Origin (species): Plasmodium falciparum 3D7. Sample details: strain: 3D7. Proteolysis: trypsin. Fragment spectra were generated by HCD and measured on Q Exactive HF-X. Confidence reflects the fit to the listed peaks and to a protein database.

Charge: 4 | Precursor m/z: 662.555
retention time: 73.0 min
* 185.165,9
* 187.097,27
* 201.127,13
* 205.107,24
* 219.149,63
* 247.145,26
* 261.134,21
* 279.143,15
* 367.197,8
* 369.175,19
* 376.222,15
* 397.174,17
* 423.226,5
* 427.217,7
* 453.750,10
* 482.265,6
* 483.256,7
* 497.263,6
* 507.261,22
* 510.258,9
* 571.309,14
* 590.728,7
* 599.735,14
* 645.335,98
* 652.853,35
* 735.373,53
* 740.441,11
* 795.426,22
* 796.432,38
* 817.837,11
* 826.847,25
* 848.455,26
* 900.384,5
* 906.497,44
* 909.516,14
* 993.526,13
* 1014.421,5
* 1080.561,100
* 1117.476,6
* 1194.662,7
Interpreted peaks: {"376.222": "y3", "507.261": "y4", "735.373": "y6", "817.837": "b14-H2O 2+", "826.847": "b14 2+", "848.455": "y7", "900.384": "b15 2+"}
Best hit: EYDKTNSGHIDYNDFLDIMTQK [good]
Molecular formula: C115H171N29O41S; Monoisotopic mass: 2646.1908 Da; Share of listed intensity explained: 18%; Backbone bonds with an ion: 5 of 21; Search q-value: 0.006; Observed mass: 2646.191 Da; Residues whose order the peaks leave open: E1-D14, D17-I18, T20-K22